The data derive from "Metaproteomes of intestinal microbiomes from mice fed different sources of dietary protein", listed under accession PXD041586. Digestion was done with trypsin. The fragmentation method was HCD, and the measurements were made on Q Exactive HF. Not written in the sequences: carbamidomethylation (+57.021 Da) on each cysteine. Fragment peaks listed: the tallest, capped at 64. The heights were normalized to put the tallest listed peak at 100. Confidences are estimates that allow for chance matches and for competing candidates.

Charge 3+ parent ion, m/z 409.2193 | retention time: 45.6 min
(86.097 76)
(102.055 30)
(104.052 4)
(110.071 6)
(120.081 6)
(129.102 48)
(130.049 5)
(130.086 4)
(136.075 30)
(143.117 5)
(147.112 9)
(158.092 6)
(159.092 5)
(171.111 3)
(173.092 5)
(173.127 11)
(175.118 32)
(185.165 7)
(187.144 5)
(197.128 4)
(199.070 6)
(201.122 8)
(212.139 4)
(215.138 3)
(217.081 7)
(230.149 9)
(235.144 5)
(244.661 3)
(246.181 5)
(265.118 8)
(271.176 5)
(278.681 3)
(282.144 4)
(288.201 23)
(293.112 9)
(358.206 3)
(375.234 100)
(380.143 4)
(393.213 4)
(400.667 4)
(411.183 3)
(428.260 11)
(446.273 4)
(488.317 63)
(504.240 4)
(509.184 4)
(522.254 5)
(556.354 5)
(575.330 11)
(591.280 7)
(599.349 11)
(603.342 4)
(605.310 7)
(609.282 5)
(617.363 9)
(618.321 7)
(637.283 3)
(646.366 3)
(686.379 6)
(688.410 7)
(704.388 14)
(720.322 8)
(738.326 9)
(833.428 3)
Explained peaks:
| m/z | ion |
|---|---|
| 175.118 | y1 |
| 288.201 | y2 |
| 375.234 | y3 |
| 488.317 | y4 |
| 244.661 | y4++ |
| 617.363 | y5 |
| 704.388 | y6 |
| 833.428 | y7 |
| 230.149 | b2 |
| 393.213 | b3 |
| 522.254 | b4 |
| 609.282 | b5 |
| 738.326 | b6 |
| 158.092 | y1-NH3 |
| 271.176 | y2-NH3 |
| 358.206 | y3-NH3 |
| 599.349 | y5-H2O |
| 686.379 | y6-H2O |
| 212.139 | b2-H2O |
| 504.240 | b4-H2O |
| 591.280 | b5-H2O |
| 720.322 | b6-H2O |
| 173.127 | internal-LS-CO |
| 199.070 | internal-ES-H2O |
| 201.122 | internal-LS |
| 217.081 | internal-ES |
| 265.118 | internal-YE-CO |
| 293.112 | internal-YE |
| 380.143 | internal-YES |
| 509.184 | internal-YESE |
| 86.097 | Imm-L/I |
| 102.055 | Imm-E |
| 136.075 | Imm-Y |
Possible peptides: {"TKYESELSLR": 0.98}
PTMs: none
Molecular formula: C53H88N14O19
Monoisotopic mass: 1224.6350 Da
Precursor mass error: +0.9 ppm
Intensity explained: 72%
Bond coverage: 8 of 9
Source protein: Keratin, type I cuticular Ha3-II (Krt33b, Q61897)